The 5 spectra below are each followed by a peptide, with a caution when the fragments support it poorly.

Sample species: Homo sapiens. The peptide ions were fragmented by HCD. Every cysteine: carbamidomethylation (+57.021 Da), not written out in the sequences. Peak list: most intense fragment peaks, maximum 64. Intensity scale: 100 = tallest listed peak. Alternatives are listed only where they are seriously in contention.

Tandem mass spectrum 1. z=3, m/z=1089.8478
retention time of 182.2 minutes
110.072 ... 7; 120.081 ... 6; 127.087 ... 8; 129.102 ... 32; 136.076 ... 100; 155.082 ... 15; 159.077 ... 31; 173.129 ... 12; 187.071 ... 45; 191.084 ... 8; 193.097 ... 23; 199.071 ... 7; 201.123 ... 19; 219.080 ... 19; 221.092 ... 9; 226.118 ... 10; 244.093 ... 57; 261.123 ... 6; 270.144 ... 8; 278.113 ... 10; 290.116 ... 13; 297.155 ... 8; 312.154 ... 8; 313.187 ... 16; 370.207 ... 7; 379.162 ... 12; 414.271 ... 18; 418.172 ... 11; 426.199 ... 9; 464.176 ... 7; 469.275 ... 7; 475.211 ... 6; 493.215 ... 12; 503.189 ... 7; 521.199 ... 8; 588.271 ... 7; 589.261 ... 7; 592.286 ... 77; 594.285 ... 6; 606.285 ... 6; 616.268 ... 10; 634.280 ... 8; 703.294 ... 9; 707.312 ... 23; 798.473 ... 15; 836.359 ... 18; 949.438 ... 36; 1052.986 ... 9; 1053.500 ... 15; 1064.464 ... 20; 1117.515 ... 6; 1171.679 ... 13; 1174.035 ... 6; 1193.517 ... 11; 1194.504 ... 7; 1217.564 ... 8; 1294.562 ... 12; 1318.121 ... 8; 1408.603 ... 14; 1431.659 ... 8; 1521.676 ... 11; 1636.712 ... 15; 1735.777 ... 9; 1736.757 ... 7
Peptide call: DAGYGGLSLSIEGPSKVDINTEDLEDGTCRV - confident
Error: -1.0 ppm
Peak assignments:
110.072 ... 7 "?"; 120.081 ... 6 "?"; 127.087 ... 8 "int(GP-CO)"; 129.102 ... 32 "?"; 136.076 ... 100 "Y immonium"; 155.082 ... 15 "int(GP)"; 159.077 ... 31 "a2"; 173.129 ... 12 "int(LS-CO)"; 187.071 ... 45 "b2"; 191.084 ... 8 "?"; 193.097 ... 23 "int(GY-CO)"; 199.071 ... 7 "?"; 201.123 ... 19 "int(LS)"; 219.080 ... 19 "?"; 221.092 ... 9 "int(GY)"; 226.118 ... 10 "?"; 244.093 ... 57 "b3"; 261.123 ... 6 "?"; 270.144 ... 8 "?"; 278.113 ... 10 "int(GYG)"; 290.116 ... 13 "?"; 297.155 ... 8 "?"; 312.154 ... 8 "?"; 313.187 ... 16 "int(PSK)"; 370.207 ... 7 "int(GPSK)"; 379.162 ... 12 "?"; 414.271 ... 18 "?"; 418.172 ... 11 "?"; 426.199 ... 9 "?"; 464.176 ... 7 "b5"; 469.275 ... 7 "?"; 475.211 ... 6 "?"; 493.215 ... 12 "?"; 503.189 ... 7 "b6-H2O"; 521.199 ... 8 "b6"; 588.271 ... 7 "?"; 589.261 ... 7 "?"; 592.286 ... 77 "y5"; 594.285 ... 6 "?"; 606.285 ... 6 "a7"; 616.268 ... 10 "b7-H2O"; 634.280 ... 8 "b7"; 703.294 ... 9 "b8-H2O"; 707.312 ... 23 "y6"; 798.473 ... 15 "?"; 836.359 ... 18 "y7"; 949.438 ... 36 "y8"; 1052.986 ... 9 "y19²⁺"; 1053.500 ... 15 "?"; 1064.464 ... 20 "y9"; 1117.515 ... 6 "y20²⁺"; 1171.679 ... 13 "?"; 1174.035 ... 6 "?"; 1193.517 ... 11 "y10"; 1194.504 ... 7 "?"; 1217.564 ... 8 "y22²⁺"; 1294.562 ... 12 "y11"; 1318.121 ... 8 "?"; 1408.603 ... 14 "y12"; 1431.659 ... 8 "?"; 1521.676 ... 11 "y13"; 1636.712 ... 15 "y14"; 1735.777 ... 9 "y15"; 1736.757 ... 7 "?"

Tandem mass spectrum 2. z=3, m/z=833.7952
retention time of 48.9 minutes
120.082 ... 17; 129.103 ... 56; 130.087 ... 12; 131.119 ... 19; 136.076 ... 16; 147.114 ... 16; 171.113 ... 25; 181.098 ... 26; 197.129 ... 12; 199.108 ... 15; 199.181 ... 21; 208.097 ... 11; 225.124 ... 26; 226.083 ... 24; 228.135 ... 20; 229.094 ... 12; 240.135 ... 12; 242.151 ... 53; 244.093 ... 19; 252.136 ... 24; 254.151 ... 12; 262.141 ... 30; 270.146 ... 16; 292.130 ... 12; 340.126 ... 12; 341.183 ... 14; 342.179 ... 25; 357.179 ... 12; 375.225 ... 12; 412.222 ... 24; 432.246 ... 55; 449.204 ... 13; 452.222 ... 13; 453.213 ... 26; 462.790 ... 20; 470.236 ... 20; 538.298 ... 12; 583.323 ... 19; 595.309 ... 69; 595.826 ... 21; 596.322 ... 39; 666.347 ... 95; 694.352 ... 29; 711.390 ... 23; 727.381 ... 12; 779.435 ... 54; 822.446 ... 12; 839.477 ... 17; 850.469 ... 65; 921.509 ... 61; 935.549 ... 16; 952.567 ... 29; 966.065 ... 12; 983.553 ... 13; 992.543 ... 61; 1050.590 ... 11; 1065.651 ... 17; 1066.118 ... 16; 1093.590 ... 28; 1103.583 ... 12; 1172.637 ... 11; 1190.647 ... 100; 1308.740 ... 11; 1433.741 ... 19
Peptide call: ISGLN(+0.98)VLRVINEPTAAALAYGLDK - possible; ISGLNVLRVIN(+0.98)EPTAAALAYGLDK - unlikely; ISGLNVLRVINEPTAAALAYGLDK at M+1 - unlikely
Peak assignments for the first candidate:
120.082 ... 17 "?"; 129.103 ... 56 "y1-H2O"; 130.087 ... 12 "y1-NH3"; 131.119 ... 19 "?"; 136.076 ... 16 "Y immonium"; 147.114 ... 16 "y1"; 171.113 ... 25 "int(GL)"; 181.098 ... 26 "int(PT-H2O)"; 197.129 ... 12 "?"; 199.108 ... 15 "int(PT)"; 199.181 ... 21 "?"; 208.097 ... 11 "?"; 225.124 ... 26 "?"; 226.083 ... 24 "int(NE-H2O)"; 228.135 ... 20 "int(IN)"; 229.094 ... 12 "?"; 240.135 ... 12 "b3-H2O"; 242.151 ... 53 "?"; 244.093 ... 19 "int(NE)"; 252.136 ... 24 "int(PTA-H2O)"; 254.151 ... 12 "?"; 262.141 ... 30 "y2"; 270.146 ... 16 "int(PTA)"; 292.130 ... 12 "int(AYG)"; 340.126 ... 12 "?"; 341.183 ... 14 "int(PTAA)"; 342.179 ... 25 "?"; 357.179 ... 12 "int(INE)"; 375.225 ... 12 "y3"; 412.222 ... 24 "int(PTAAA)"; 432.246 ... 55 "y4"; 449.204 ... 13 "int(YGLD)"; 452.222 ... 13 "?"; 453.213 ... 26 "?"; 462.790 ... 20 "?"; 470.236 ... 20 "?"; 538.298 ... 12 "y11-H2O²⁺"; 583.323 ... 19 "?"; 595.309 ... 69 "y5"; 595.826 ... 21 "y12²⁺"; 596.322 ... 39 "?"; 666.347 ... 95 "y6"; 694.352 ... 29 "?"; 711.390 ... 23 "?"; 727.381 ... 12 "?"; 779.435 ... 54 "y7"; 822.446 ... 12 "?"; 839.477 ... 17 "?"; 850.469 ... 65 "y8"; 921.509 ... 61 "y9"; 935.549 ... 16 "?"; 952.567 ... 29 "?"; 966.065 ... 12 "?"; 983.553 ... 13 "?"; 992.543 ... 61 "y10"; 1050.590 ... 11 "?"; 1065.651 ... 17 "?"; 1066.118 ... 16 "?"; 1093.590 ... 28 "y11"; 1103.583 ... 12 "?"; 1172.637 ... 11 "y12-H2O"; 1190.647 ... 100 "y12"; 1308.740 ... 11 "?"; 1433.741 ... 19 "y14"

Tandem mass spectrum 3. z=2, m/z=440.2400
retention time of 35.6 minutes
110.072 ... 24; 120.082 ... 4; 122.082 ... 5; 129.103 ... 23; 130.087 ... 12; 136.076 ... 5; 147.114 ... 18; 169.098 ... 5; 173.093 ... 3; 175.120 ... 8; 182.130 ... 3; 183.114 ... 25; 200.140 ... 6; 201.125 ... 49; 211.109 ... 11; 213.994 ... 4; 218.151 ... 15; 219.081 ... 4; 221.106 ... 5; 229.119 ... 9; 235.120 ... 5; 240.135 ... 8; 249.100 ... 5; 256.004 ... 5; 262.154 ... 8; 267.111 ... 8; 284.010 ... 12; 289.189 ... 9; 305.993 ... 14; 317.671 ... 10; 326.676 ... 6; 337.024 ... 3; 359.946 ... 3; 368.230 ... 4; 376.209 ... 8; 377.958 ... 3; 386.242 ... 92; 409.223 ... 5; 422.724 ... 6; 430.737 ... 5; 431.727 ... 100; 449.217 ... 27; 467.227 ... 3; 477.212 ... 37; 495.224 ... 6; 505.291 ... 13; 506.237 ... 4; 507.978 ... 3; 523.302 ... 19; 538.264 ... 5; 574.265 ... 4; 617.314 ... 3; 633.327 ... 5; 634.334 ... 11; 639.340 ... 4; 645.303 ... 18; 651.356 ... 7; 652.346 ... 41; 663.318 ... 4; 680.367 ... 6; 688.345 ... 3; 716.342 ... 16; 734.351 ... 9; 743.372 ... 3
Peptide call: QVQ(+0.98)HPAAK - confident
Error: +5.0 ppm
Peak assignments:
110.072 ... 24 "H immonium"; 120.082 ... 4 "?"; 122.082 ... 5 "?"; 129.103 ... 23 "y1-H2O"; 130.087 ... 12 "y1-NH3"; 136.076 ... 5 "?"; 147.114 ... 18 "y1"; 169.098 ... 5 "int(PA)"; 173.093 ... 3 "?"; 175.120 ... 8 "?"; 182.130 ... 3 "?"; 183.114 ... 25 "?"; 200.140 ... 6 "a2"; 201.125 ... 49 "y2-NH3"; 211.109 ... 11 "b2-NH3"; 213.994 ... 4 "?"; 218.151 ... 15 "y2"; 219.081 ... 4 "?"; 221.106 ... 5 "?"; 229.119 ... 9 "int(VQ(+0.98))"; 235.120 ... 5 "int(HP)"; 240.135 ... 8 "int(PAA)"; 249.100 ... 5 "?"; 256.004 ... 5 "?"; 262.154 ... 8 "y5²⁺"; 267.111 ... 8 "int(Q(+0.98)H)"; 284.010 ... 12 "?"; 289.189 ... 9 "y3"; 305.993 ... 14 "?"; 317.671 ... 10 "?"; 326.676 ... 6 "y6²⁺"; 337.024 ... 3 "?"; 359.946 ... 3 "?"; 368.230 ... 4 "y4-H2O"; 376.209 ... 8 "y7²⁺"; 377.958 ... 3 "?"; 386.242 ... 92 "y4"; 409.223 ... 5 "?"; 422.724 ... 6 "?"; 430.737 ... 5 "?"; 431.727 ... 100 "parent-NH3²⁺"; 449.217 ... 27 "?"; 467.227 ... 3 "?"; 477.212 ... 37 "b4-NH3"; 495.224 ... 6 "?"; 505.291 ... 13 "?"; 506.237 ... 4 "?"; 507.978 ... 3 "?"; 523.302 ... 19 "y5"; 538.264 ... 5 "?"; 574.265 ... 4 "b5-NH3"; 617.314 ... 3 "?"; 633.327 ... 5 "?"; 634.334 ... 11 "?"; 639.340 ... 4 "?"; 645.303 ... 18 "b6-NH3"; 651.356 ... 7 "?"; 652.346 ... 41 "y6"; 663.318 ... 4 "?"; 680.367 ... 6 "?"; 688.345 ... 3 "?"; 716.342 ... 16 "b7-NH3"; 734.351 ... 9 "?"; 743.372 ... 3 "?"

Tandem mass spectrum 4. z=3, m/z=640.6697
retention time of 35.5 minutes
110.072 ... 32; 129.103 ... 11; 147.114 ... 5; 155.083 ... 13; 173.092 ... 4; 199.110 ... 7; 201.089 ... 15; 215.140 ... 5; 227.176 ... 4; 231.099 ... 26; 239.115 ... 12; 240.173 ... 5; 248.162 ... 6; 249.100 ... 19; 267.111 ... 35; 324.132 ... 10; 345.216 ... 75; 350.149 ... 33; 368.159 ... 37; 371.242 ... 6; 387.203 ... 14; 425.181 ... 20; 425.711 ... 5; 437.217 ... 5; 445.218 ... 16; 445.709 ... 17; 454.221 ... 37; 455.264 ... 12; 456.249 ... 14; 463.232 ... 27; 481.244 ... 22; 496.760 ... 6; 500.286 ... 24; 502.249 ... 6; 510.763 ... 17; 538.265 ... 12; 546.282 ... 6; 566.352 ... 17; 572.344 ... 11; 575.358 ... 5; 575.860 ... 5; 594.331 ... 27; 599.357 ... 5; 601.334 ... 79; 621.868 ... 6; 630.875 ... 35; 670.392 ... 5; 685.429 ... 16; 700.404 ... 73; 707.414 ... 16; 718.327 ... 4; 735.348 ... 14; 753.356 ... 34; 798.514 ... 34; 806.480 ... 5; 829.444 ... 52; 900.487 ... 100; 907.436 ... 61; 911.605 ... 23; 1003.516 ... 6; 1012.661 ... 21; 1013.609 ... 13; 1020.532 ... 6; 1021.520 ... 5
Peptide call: GTHELTNPGIAEVTIRPD - confident
Error: +6.5 ppm
Peak assignments:
110.072 ... 32 "H immonium"; 129.103 ... 11 "?"; 147.114 ... 5 "?"; 155.083 ... 13 "int(PG)"; 173.092 ... 4 "int(AE-CO)"; 199.110 ... 7 "?"; 201.089 ... 15 "int(AE)"; 215.140 ... 5 "int(LT)"; 227.176 ... 4 "?"; 231.099 ... 26 "y2"; 239.115 ... 12 "int(TH)"; 240.173 ... 5 "?"; 248.162 ... 6 "?"; 249.100 ... 19 "int(HE-H2O)"; 267.111 ... 35 "int(HE)"; 324.132 ... 10 "?"; 345.216 ... 75 "?"; 350.149 ... 33 "int(THE-H2O)"; 368.159 ... 37 "int(THE)"; 371.242 ... 6 "int(TIR)"; 387.203 ... 14 "y3"; 425.181 ... 20 "b4"; 425.711 ... 5 "b8²⁺"; 437.217 ... 5 "?"; 445.218 ... 16 "b9-H2O²⁺"; 445.709 ... 17 "b9-NH3²⁺"; 454.221 ... 37 "b9²⁺"; 455.264 ... 12 "?"; 456.249 ... 14 "?"; 463.232 ... 27 "?"; 481.244 ... 22 "int(THEL)"; 496.760 ... 6 "?"; 500.286 ... 24 "y4"; 502.249 ... 6 "b10-NH3²⁺"; 510.763 ... 17 "b10²⁺"; 538.265 ... 12 "b5"; 546.282 ... 6 "b11²⁺"; 566.352 ... 17 "?"; 572.344 ... 11 "?"; 575.358 ... 5 "?"; 575.860 ... 5 "?"; 594.331 ... 27 "?"; 599.357 ... 5 "?"; 601.334 ... 79 "y5"; 621.868 ... 6 "?"; 630.875 ... 35 "?"; 670.392 ... 5 "?"; 685.429 ... 16 "?"; 700.404 ... 73 "y6"; 707.414 ... 16 "?"; 718.327 ... 4 "?"; 735.348 ... 14 "b7-H2O"; 753.356 ... 34 "b7"; 798.514 ... 34 "?"; 806.480 ... 5 "?"; 829.444 ... 52 "y7"; 900.487 ... 100 "y8"; 907.436 ... 61 "b9"; 911.605 ... 23 "?"; 1003.516 ... 6 "?"; 1012.661 ... 21 "?"; 1013.609 ... 13 "?"; 1020.532 ... 6 "?"; 1021.520 ... 5 "?"

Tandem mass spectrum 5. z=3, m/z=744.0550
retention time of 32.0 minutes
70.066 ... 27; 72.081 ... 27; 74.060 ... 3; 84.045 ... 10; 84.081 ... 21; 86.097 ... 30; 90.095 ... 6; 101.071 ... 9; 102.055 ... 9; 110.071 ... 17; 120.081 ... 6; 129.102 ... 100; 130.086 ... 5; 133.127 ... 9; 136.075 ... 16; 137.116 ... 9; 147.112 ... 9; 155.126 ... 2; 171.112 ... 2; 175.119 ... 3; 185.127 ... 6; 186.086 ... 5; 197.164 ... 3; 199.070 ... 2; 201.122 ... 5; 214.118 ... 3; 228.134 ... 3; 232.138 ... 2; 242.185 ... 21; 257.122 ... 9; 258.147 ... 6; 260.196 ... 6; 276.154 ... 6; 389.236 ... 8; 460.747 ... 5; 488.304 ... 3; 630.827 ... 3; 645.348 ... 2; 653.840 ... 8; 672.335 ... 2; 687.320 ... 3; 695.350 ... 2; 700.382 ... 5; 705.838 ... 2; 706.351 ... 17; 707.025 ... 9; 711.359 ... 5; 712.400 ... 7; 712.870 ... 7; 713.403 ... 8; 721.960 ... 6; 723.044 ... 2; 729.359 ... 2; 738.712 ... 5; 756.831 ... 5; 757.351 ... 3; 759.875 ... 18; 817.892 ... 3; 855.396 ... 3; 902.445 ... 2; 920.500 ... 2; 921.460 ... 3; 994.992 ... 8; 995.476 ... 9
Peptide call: LKGGAAVDPDSGLEHSAHVLEK - probable
Error: +1.9 ppm
Peak assignments:
70.066 ... 27 "P immonium"; 72.081 ... 27 "V immonium"; 74.060 ... 3 "y1²⁺"; 84.045 ... 10 "E-H2O immonium"; 84.081 ... 21 "K-NH3 immonium"; 86.097 ... 30 "L/I immonium"; 90.095 ... 6 "?"; 101.071 ... 9 "?"; 102.055 ... 9 "E immonium"; 110.071 ... 17 "H immonium"; 120.081 ... 6 "?"; 129.102 ... 100 "y1-H2O"; 130.086 ... 5 "y1-NH3"; 133.127 ... 9 "?"; 136.075 ... 16 "?"; 137.116 ... 9 "?"; 147.112 ... 9 "y1"; 155.126 ... 2 "?"; 171.112 ... 2 "?"; 175.119 ... 3 "?"; 185.127 ... 6 "?"; 186.086 ... 5 "int(GGA)"; 197.164 ... 3 "?"; 199.070 ... 2 "?"; 201.122 ... 5 "?"; 214.118 ... 3 "?"; 228.134 ... 3 "?"; 232.138 ... 2 "?"; 242.185 ... 21 "b2"; 257.122 ... 9 "int(GGAA)"; 258.147 ... 6 "y2-H2O"; 260.196 ... 6 "?"; 276.154 ... 6 "y2"; 389.236 ... 8 "y3"; 460.747 ... 5 "y8²⁺"; 488.304 ... 3 "y4"; 630.827 ... 3 "?"; 645.348 ... 2 "?"; 653.840 ... 8 "y12²⁺"; 672.335 ... 2 "?"; 687.320 ... 3 "?"; 695.350 ... 2 "?"; 700.382 ... 5 "?"; 705.838 ... 2 "?"; 706.351 ... 17 "?"; 707.025 ... 9 "?"; 711.359 ... 5 "y13²⁺"; 712.400 ... 7 "b8"; 712.870 ... 7 "?"; 713.403 ... 8 "?"; 721.960 ... 6 "?"; 723.044 ... 2 "?"; 729.359 ... 2 "?"; 738.712 ... 5 "?"; 756.831 ... 5 "?"; 757.351 ... 3 "?"; 759.875 ... 18 "y14²⁺"; 817.892 ... 3 "?"; 855.396 ... 3 "?"; 902.445 ... 2 "y17²⁺"; 920.500 ... 2 "y8"; 921.460 ... 3 "b19²⁺"; 994.992 ... 8 "y20²⁺"; 995.476 ... 9 "?"